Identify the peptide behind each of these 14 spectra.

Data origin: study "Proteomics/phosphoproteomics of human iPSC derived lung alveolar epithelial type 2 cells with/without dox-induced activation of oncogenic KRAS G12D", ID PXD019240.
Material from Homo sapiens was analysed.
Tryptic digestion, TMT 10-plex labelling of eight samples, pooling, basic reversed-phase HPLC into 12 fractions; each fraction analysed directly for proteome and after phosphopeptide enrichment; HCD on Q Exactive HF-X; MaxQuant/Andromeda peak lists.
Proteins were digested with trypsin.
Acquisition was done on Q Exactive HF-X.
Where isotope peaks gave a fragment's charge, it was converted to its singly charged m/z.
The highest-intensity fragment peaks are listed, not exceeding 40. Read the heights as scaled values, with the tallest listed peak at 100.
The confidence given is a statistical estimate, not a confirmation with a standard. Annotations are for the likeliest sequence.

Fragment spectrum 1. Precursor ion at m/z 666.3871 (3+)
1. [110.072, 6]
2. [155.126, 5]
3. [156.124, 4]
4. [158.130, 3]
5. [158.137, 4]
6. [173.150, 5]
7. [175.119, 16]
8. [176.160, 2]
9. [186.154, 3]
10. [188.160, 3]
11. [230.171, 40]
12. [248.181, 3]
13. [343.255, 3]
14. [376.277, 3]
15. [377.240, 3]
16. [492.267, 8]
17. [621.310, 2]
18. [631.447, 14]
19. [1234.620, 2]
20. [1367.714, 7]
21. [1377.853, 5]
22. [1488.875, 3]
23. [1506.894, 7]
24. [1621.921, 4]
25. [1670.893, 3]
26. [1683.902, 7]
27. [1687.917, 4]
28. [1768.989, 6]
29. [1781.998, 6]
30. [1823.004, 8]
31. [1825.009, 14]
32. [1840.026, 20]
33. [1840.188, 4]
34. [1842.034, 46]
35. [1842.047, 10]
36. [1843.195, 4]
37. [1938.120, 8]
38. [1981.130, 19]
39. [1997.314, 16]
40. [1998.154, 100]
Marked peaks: 175.119: y1 +R, 631.447: y3 +K(tmt)V, 377.240: b1 +(tmt)-F, 492.267: b2 +D, 621.310: b3 +E, 1488.875: y9-NH3, 230.171: cleaved tag
Candidate: (tmt)-FDEMAK(tmt)ADK(tmt)VR
Estimated confidence: probable, 90%
Calculated monoisotopic mass: 1996.1384 Da; Protein match: High mobility group protein B3 (HMGB3, O15347); Protein positions: 60-70; Residues whose order the peaks leave open: M4-D8, K9-V10

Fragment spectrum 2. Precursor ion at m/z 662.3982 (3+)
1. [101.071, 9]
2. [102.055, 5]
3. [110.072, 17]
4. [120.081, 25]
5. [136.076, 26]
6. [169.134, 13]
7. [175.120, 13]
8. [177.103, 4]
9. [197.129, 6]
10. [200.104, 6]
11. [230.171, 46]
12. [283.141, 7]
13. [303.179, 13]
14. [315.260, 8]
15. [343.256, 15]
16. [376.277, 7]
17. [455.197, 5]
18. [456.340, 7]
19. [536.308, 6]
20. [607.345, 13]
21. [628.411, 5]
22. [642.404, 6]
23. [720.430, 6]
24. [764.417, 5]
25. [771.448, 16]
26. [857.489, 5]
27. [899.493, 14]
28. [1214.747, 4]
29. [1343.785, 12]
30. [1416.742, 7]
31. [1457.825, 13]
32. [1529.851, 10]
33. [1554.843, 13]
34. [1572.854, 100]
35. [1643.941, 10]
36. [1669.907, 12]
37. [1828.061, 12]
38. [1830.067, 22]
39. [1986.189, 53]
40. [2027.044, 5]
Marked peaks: 175.120: y1 +R, 303.179: y2 +Q, 1214.747: y8, 1343.785: y9 +E, 1529.851: y11 +GE, 343.256: b1 +(tmt)-L, 456.340: b2 +I, 642.404: b4 +GE, 771.448: b5 +E, 315.260: a1, 101.071: Q immonium, 102.055: E immonium, 230.171: cleaved tag
Candidate: (tmt)-LIGEELAQLK(tmt)EQR
Estimated confidence: confident, 99%
Calculated monoisotopic mass: 1984.1723 Da; Protein match: Ataxin-3 (ATXN3, P54252); Protein positions: 191-203; Residues whose order the peaks leave open: G3-E4, L6-E11

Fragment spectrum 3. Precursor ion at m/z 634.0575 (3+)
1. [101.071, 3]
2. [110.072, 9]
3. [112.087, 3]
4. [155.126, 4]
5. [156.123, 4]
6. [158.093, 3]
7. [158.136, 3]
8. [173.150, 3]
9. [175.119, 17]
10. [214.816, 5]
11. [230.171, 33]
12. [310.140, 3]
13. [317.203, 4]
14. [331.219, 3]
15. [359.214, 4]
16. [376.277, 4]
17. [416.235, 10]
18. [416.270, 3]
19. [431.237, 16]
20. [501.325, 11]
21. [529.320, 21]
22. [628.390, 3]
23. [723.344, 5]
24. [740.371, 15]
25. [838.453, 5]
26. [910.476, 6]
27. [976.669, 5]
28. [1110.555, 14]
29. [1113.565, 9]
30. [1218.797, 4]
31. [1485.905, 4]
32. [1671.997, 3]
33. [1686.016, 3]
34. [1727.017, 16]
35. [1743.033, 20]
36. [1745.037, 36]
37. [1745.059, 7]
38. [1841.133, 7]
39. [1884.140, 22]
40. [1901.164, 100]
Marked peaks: 175.119: y1 +R, 976.669: y4 +K(tmt)SK(tmt), 1218.797: y6 +LE, 317.203: b1 +(tmt)-S, 416.270: b2 +V, 158.093: y1-NH3, 628.390: precursor-NH3+++, 110.072: H immonium, 112.087: R-NH3 immonium, 230.171: cleaved tag
Candidate: (tmt)-SVHELEK(tmt)SK(tmt)R
Estimated confidence: probable, 90%
Calculated monoisotopic mass: 1899.1510 Da; Protein match: Myosin-9 (MYH9, P35579); Protein positions: 1519-1528; Residues whose order the peaks leave open: H3-E4, L5-E6, K7-K9

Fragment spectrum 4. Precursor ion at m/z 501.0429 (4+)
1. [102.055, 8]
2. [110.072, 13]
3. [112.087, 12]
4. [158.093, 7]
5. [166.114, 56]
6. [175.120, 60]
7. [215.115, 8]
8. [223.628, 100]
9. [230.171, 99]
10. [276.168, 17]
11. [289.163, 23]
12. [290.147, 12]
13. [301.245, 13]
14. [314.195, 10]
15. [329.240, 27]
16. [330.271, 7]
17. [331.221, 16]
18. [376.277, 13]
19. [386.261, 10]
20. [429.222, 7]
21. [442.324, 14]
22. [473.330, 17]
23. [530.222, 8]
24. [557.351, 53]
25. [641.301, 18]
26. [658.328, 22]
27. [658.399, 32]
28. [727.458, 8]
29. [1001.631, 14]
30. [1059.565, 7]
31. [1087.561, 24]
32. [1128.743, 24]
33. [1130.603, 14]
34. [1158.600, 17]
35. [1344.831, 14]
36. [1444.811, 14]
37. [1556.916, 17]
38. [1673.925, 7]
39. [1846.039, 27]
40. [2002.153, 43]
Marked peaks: 175.120: y1 +R, 331.221: y2 +R, 166.114: y2++, 223.628: y3++ +D, 658.328: y5 +PD, 1444.811: y10, 329.240: b1 +(tmt)-V, 442.324: b2 +I, 557.351: b3 +D, 658.399: b4 +T, 1128.743: b6 +IK(tmt), 158.093: y1-NH3, 314.195: y2-NH3, 429.222: y3-NH3, 215.115: y3-NH3++, 641.301: y5-NH3, 301.245: a1, 112.087: R-NH3 immonium, 230.171: cleaved tag
Candidate: (tmt)-VIDTIK(tmt)TNPDDRR
Estimated confidence: confident, 99%
Calculated monoisotopic mass: 2000.1420 Da; Protein match: Thymidylate synthase (TYMS, P04818); Protein positions: 164-176; Residues whose order the peaks leave open: I5-K6, T7-N8, P9-D10

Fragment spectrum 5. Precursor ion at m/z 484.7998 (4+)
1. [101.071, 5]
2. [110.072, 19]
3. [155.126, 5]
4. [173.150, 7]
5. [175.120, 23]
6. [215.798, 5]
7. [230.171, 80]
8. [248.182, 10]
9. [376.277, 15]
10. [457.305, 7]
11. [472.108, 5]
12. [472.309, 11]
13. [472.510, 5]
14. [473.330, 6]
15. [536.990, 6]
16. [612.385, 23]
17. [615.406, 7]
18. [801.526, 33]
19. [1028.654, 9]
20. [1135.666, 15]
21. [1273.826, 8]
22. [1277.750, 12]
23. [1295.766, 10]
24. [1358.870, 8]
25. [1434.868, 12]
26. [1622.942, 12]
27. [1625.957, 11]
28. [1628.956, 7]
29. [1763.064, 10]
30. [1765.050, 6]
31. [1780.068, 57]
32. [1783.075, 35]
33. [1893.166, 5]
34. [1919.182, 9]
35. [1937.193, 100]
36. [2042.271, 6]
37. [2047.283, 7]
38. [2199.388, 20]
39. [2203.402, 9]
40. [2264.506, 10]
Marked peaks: 175.120: y1 +R, 1135.666: y8, 801.526: b3 +(tmt)-VK(tmt)D, 1028.654: b5 +IN, 615.406: y3-H2O, 230.171: cleaved tag
Candidate: (tmt)-VK(tmt)DINSSTK(tmt)TR
Estimated confidence: probable, 90%
Calculated monoisotopic mass: 1935.1722 Da; Protein match: KN motif and ankyrin repeat domain-containing protein 1 (KANK1, Q14678); Protein positions: 724-734; Residues whose order the peaks leave open: V1-D3, I4-N5, S6-T10

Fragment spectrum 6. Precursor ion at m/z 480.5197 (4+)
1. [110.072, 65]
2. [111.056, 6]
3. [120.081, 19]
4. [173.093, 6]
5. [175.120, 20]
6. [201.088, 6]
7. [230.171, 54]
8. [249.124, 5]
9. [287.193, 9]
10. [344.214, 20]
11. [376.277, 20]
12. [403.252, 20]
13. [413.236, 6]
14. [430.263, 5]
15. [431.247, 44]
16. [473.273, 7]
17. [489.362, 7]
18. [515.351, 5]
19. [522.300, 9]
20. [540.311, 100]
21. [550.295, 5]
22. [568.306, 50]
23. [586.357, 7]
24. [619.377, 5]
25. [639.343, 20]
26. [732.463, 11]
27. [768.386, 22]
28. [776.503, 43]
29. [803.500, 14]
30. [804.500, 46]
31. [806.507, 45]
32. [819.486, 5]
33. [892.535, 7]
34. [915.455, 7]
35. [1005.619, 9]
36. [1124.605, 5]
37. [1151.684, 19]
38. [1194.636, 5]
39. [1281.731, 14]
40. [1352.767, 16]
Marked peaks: 175.120: y1 +R, 776.503: y4 +IMK(tmt), 1151.684: y7 +FLD, 344.214: b1 +(tmt)-N, 431.247: b2 +S, 568.306: b3 +H, 639.343: b4 +A, 768.386: b5 +E, 915.455: b6 +F, 515.351: y2-NH3, 413.236: b2-H2O, 550.295: b3-H2O, 403.252: a2, 540.311: a3, 173.093: internal AE-CO, 201.088: internal AE, 110.072: H immonium, 120.081: F immonium, 230.171: cleaved tag
Candidate: (tmt)-NSHAEFLDIMK(tmt)R
Estimated confidence: confident, 99%
Calculated monoisotopic mass: 1918.0500 Da; Protein match: Deoxyribonuclease TATDN1 (TATDN1, Q6P1N9); Protein positions: 152-163; Residues whose order the peaks leave open: L7-D8, I9-K11

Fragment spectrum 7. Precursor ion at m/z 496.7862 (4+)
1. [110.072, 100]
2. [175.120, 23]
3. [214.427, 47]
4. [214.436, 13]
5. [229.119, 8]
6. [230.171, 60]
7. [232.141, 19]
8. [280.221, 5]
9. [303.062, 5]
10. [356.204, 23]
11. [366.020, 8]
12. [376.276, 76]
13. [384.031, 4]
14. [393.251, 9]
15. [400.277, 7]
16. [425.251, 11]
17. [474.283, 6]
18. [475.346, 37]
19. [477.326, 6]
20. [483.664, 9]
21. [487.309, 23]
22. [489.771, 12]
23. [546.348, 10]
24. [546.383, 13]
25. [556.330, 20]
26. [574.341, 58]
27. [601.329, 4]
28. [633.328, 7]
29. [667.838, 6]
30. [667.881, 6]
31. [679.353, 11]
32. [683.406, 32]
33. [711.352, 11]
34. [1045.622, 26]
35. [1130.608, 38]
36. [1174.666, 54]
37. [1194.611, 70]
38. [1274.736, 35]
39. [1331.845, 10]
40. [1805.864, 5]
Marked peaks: 175.120: y1 +R, 232.141: y2 +G, 1045.622: y7, 1174.666: y8 +E, 425.251: y9+++ +V, 400.277: b2 +(tmt)-GL, 487.309: b3 +S, 574.341: b4 +S, 356.204: b5++ +H, 556.330: b4-H2O, 546.348: a4, 110.072: H immonium, 230.171: cleaved tag
Candidate: (tmt)-GLSSHVEVVEK(tmt)EGR
Estimated confidence: confident, 99%
Calculated monoisotopic mass: 1983.1155 Da; Protein match: Msx2-interacting protein (SPEN, Q96T58); Protein positions: 944-957; Residues whose order the peaks leave open: G1-L2, V8-E12

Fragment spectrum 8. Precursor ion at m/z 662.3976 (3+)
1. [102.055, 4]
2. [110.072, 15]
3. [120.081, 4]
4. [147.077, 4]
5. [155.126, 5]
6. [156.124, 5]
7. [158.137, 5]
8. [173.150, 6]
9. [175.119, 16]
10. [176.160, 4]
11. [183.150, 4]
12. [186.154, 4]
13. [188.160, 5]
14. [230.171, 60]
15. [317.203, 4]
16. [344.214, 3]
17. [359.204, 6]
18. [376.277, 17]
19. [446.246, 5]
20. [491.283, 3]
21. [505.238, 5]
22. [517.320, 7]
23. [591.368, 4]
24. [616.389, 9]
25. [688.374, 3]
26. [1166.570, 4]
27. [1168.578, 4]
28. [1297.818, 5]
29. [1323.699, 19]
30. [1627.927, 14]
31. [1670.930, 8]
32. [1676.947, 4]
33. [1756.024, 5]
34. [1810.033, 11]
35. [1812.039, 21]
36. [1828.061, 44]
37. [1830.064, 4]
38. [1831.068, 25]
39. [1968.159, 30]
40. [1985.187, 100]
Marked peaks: 376.277: y1 +K(tmt), 1297.818: y6, 317.203: b1 +(tmt)-S, 446.246: b2 +E, 688.374: b4 +LE, 1985.187: precursor, 102.055: E immonium, 120.081: F immonium, 230.171: cleaved tag
Candidate: (tmt)-SELEFK(tmt)FNRK(tmt)
Estimated confidence: probable, 90%
Calculated monoisotopic mass: 1984.1714 Da; Protein match: N-acetylneuraminate-9-phosphate synthase (NANS, Q9NR45); Protein positions: 56-65; Residues whose order the peaks leave open: L3-E4, F5-R9

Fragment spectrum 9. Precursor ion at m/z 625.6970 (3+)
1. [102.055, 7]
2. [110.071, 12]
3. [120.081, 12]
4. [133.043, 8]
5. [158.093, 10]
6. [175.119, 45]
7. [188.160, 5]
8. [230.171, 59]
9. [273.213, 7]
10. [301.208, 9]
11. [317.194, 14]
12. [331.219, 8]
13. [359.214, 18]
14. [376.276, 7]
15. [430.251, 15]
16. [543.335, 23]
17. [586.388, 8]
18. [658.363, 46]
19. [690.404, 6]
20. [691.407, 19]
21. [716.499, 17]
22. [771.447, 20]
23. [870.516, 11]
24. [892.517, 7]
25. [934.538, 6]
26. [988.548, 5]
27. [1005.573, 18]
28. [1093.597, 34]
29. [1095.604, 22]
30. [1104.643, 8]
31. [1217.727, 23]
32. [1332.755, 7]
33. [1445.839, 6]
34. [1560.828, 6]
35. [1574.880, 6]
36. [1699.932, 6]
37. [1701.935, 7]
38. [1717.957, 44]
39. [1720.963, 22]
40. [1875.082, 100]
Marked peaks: 175.119: y1 +R, 716.499: y4 +LAK(tmt), 1005.573: y6 +C(cam)E, 1104.643: y7 +V, 1217.727: y8 +L, 1332.755: y9 +D, 1445.839: y10 +I, 1574.880: y11 +E, 301.208: b1 +(tmt)-A, 430.251: b2 +E, 543.335: b3 +I, 658.363: b4 +D, 771.447: b5 +L, 870.516: b6 +V, 158.093: y1-NH3, 586.388: y3-NH3, 988.548: y6-NH3, 273.213: a1, 1875.082: precursor, 102.055: E immonium, 133.043: C(cam) immonium, 230.171: cleaved tag
Candidate: (tmt)-AEIDLVC(cam)ELAK(tmt)R
Estimated confidence: confident, 99%
Calculated monoisotopic mass: 1874.0701 Da; Protein match: Monofunctional C1-tetrahydrofolate synthase, mitochondrial (MTHFD1L, Q6UB35); Protein positions: 808-819; Residues whose order the peaks leave open: C7-E8, L9-K11

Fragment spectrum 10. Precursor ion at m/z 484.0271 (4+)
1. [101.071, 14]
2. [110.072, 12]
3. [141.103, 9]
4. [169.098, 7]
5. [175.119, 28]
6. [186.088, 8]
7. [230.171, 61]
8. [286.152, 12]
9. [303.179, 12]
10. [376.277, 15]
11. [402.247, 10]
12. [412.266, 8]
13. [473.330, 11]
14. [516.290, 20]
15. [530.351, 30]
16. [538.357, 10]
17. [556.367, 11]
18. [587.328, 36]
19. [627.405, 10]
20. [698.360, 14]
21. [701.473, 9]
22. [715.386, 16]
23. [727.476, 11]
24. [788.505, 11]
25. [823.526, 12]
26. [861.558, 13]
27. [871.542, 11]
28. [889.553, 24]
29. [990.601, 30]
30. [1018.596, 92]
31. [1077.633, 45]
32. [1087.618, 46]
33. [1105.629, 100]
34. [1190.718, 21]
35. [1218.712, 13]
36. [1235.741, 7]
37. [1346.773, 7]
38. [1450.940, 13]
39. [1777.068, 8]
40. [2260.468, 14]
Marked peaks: 175.119: y1 +R, 303.179: y2 +Q, 402.247: y3 +V, 516.290: y4 +N, 587.328: y5 +A, 715.386: y6 +Q, 701.473: b2 +(tmt)-NK(tmt), 788.505: b3 +S, 889.553: b4 +T, 1018.596: b5 +E, 1105.629: b6 +S, 1218.712: b7 +L, 1346.773: b8 +Q, 286.152: y2-NH3, 698.360: y6-NH3, 871.542: b4-H2O, 1087.618: b6-H2O, 861.558: a4, 990.601: a5, 1077.633: a6, 1190.718: a7, 186.088: internal AN, 101.071: Q immonium, 230.171: cleaved tag
Candidate: (tmt)-NK(tmt)STESLQANVQR
Estimated confidence: confident, 99%
Calculated monoisotopic mass: 1932.0794 Da; Protein match: Large ribosomal subunit protein eL13 (RPL13, P26373); Protein positions: 104-116; Residues whose order the peaks leave open: N1-K2

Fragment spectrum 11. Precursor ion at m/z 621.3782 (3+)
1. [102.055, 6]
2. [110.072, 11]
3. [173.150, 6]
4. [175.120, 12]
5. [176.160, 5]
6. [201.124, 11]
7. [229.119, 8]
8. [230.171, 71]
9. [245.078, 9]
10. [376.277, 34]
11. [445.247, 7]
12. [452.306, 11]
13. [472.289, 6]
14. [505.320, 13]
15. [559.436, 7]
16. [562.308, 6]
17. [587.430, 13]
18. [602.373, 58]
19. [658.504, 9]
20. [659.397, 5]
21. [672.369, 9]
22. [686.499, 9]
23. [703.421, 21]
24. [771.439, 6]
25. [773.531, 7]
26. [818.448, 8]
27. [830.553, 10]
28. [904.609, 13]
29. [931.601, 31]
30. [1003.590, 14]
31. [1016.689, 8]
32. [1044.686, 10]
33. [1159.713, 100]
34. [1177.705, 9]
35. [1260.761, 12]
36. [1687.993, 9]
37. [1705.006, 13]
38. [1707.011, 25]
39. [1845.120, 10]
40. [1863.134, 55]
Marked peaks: 376.277: y1 +K(tmt), 505.320: y2 +E, 602.373: y3 +P, 703.421: y4 +T, 818.448: y5 +D, 587.430: b1 +(tmt)-K(tmt), 686.499: b2 +V, 773.531: b3 +S, 830.553: b4 +G, 931.601: b5 +T, 1044.686: b6 +L, 1159.713: b7 +D, 1260.761: b8 +T, 559.436: a1, 658.504: a2, 1016.689: a6, 201.124: internal LD-CO, 229.119: internal LD, 102.055: E immonium, 230.171: cleaved tag
Candidate: (tmt)-K(tmt)VSGTLDTPEK(tmt)
Estimated confidence: confident, 99%
Calculated monoisotopic mass: 1861.1129 Da; Protein match: MKI67 FHA domain-interacting nucleolar phosphoprotein (NIFK, Q9BYG3); Protein positions: 216-226; Residues whose order the peaks leave open: none

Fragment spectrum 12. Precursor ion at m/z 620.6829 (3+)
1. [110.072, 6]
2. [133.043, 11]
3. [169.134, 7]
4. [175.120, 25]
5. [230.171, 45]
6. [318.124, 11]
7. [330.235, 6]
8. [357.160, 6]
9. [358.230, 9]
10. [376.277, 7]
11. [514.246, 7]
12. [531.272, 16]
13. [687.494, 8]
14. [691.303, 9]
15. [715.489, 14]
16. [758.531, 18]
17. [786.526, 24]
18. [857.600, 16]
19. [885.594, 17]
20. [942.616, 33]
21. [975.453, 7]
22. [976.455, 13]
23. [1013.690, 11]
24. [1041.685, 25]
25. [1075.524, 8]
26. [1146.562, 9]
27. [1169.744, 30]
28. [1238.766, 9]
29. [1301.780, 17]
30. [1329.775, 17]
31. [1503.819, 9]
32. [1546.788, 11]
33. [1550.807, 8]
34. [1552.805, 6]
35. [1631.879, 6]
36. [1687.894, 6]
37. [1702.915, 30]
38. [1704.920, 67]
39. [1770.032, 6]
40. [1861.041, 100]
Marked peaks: 175.120: y1 +R, 531.272: y4 +PVC(cam), 691.303: y5 +C(cam), 975.453: y8 +GVQ, 358.230: b1 +(tmt)-Q, 715.489: b2 +K(tmt), 786.526: b3 +A, 885.594: b4 +V, 942.616: b5 +G, 1041.685: b6 +V, 1169.744: b7 +Q, 1329.775: b8 +C(cam), 318.124: y2-NH3, 514.246: y4-NH3, 330.235: a1, 687.494: a2, 758.531: a3, 857.600: a4, 1013.690: a6, 1301.780: a8, 357.160: internal C(cam)PV, 133.043: C(cam) immonium, 230.171: cleaved tag
Candidate: (tmt)-QK(tmt)AVGVQC(cam)PVC(cam)R
Estimated confidence: confident, 99%
Calculated monoisotopic mass: 1859.0275 Da; Protein match: E3 ubiquitin-protein ligase RNF25 (RNF25, Q96BH1); Protein positions: 191-202; Residues whose order the peaks leave open: P9-C11

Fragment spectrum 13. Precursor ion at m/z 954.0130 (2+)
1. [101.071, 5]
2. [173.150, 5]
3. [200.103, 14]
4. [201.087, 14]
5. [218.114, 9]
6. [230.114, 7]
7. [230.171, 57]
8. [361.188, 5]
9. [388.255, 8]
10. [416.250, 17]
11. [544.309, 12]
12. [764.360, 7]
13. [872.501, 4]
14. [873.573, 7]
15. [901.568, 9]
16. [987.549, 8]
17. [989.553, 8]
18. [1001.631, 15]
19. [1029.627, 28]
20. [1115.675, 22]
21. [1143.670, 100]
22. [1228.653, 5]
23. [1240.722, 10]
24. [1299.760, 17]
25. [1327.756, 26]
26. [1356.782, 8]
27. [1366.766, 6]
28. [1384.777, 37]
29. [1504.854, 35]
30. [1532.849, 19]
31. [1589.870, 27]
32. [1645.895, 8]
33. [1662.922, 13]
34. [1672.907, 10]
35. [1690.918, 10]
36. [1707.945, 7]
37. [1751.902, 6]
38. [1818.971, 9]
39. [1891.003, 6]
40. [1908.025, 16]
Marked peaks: 218.114: y2 +QA, 764.360: y8, 416.250: b1 +(tmt)-W, 544.309: b2 +Q, 901.568: b3 +K(tmt), 1029.627: b4 +Q, 1143.670: b5 +N, 1240.722: b6 +P, 1327.756: b7 +S, 1384.777: b8 +G, 200.103: y2-H2O, 201.087: y2-NH3, 1366.766: b8-H2O, 388.255: a1, 873.573: a3, 1001.631: a4, 1115.675: a5, 1299.760: a7, 1356.782: a8, 230.114: internal TQ, 101.071: Q immonium, 230.171: cleaved tag
Candidate: (tmt)-WQK(tmt)QNPSGFGTQA
Estimated confidence: confident, 99%
Calculated monoisotopic mass: 1906.0103 Da; Protein match: UDP-glucose 4-epimerase (GALE, Q14376); Protein positions: 336-348; Residues whose order the peaks leave open: F9-T11, Q12-A13

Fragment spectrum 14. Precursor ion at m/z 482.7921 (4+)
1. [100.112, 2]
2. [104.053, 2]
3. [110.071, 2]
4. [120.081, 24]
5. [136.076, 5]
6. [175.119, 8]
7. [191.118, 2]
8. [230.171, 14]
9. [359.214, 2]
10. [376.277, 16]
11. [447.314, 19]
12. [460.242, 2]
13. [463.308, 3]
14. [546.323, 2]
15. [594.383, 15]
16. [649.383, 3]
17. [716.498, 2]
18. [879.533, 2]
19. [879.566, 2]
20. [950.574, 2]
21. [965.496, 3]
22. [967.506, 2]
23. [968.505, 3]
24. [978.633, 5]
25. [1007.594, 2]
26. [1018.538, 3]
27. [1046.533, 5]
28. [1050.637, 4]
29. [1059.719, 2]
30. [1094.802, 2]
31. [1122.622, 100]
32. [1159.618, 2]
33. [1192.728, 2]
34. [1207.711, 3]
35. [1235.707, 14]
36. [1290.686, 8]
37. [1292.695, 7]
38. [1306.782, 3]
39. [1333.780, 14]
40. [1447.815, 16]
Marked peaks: 376.277: y1 +K(tmt), 447.314: y2 +A, 594.383: y3 +F, 359.214: b1 +(tmt)-E, 879.533: b3 +YK(tmt), 950.574: b4 +A, 1007.594: b5 +G, 1122.622: b6 +D, 1235.707: b7 +L, 1207.711: a7, 120.081: F immonium, 136.076: Y immonium, 230.171: cleaved tag
Candidate: (tmt)-EYK(tmt)AGDLVFAK(tmt)
Estimated confidence: confident, 99%
Calculated monoisotopic mass: 1927.1387 Da; Protein match: Hepatoma-derived growth factor-related protein 3 (HDGFL3, Q9Y3E1); Protein positions: 8-18; Residues whose order the peaks leave open: Y2-K3